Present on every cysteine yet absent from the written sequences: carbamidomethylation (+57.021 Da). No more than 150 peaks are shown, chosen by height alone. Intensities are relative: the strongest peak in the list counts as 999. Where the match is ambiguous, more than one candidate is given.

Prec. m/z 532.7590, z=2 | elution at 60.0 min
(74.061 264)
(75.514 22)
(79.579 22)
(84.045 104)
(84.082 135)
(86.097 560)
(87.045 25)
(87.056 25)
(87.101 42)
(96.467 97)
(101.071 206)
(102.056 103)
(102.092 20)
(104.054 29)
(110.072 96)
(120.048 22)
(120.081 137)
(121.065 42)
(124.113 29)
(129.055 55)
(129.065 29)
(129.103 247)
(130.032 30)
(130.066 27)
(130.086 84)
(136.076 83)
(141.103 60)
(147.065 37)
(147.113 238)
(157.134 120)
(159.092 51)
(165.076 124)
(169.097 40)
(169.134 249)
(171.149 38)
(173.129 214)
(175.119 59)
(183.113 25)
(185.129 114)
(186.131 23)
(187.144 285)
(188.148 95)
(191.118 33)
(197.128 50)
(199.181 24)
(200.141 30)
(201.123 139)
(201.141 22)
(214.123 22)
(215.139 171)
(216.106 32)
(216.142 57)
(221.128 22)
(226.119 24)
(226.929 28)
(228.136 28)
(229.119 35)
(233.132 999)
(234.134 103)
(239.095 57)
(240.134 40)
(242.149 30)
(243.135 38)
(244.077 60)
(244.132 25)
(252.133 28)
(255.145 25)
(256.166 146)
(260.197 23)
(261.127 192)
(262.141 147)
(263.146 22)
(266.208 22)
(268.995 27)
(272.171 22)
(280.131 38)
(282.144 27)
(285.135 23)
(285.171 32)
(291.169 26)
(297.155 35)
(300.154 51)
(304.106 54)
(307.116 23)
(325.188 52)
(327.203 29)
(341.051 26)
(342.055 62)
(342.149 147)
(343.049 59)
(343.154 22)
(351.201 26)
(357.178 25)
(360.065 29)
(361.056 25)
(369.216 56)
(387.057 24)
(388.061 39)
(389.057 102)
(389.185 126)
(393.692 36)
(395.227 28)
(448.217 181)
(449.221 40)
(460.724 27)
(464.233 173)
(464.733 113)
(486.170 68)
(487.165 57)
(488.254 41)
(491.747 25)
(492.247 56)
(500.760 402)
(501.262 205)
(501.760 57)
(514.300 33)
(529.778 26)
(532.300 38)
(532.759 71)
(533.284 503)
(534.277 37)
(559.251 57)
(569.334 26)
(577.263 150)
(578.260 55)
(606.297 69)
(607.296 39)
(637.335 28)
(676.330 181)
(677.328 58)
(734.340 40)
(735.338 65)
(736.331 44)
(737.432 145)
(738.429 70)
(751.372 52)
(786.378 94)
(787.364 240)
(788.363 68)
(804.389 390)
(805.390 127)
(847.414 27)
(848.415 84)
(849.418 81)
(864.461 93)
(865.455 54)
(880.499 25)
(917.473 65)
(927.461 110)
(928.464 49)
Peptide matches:
  M(ox)IQVEWDK [near certain]
Formula: C47H73N11O15S | Calculated mass: 1063.5008 Da | Mass error: +2.5 ppm | Bond coverage: 7 of 7 | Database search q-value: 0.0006 | Precursor neutral mass: 1063.503 Da | Residues whose order the peaks leave open: none
Marked peaks:
- 84.045: immonium E-H2O
- 84.082: immonium K-NH3
- 86.097: immonium L/I
- 87.101: immonium L/I isotope
- 101.071: immonium Q
- 102.056: immonium E
- 104.054: immonium M
- 120.048: a1
- 129.103: y1-H2O
- 130.086: y1-NH3
- 147.113: y1
- 159.092: immonium W
- 197.128: b2-CH4SO
- 233.132: a2
- 234.134: a2 isotope
- 244.132: y2-H2O
- 261.127: b2
- 262.141: y2
- 263.146: y2 isotope
- 280.131: y4-H2O 2+
- 325.188: b3-CH4SO
- 357.178: int QVE
- 389.185: b3
- 393.692: y6-H2O 2+
- 448.217: y3
- 449.221: y3 isotope
- 488.254: b4
- 500.760: parent-CH4SO 2+
- 501.262: parent-CH4SO 2+ isotope
- 501.760: parent-CH4SO 2+ 2nd isotope
- 532.759: parent 2+
- 559.251: y4-H2O
- 577.263: y4
- 676.330: y5
- 677.328: y5 isotope
- 786.378: y6-H2O
- 787.364: y6-NH3
- 788.363: y6-NH3 isotope
- 804.389: y6
- 805.390: y6 isotope
- 917.473: y7

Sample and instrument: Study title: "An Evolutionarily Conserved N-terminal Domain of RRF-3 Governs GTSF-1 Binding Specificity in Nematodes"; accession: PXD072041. The study covers Caenorhabditis briggsae and Pristionchus pacificus. The sample: material: whole animals (gravid adults); genotype: wild type; treatment: IgG control (rabbit IgG); time: adult; extract: immunoprecipitation. The digestion used trypsin. Acquired on Q Exactive Plus with HCD.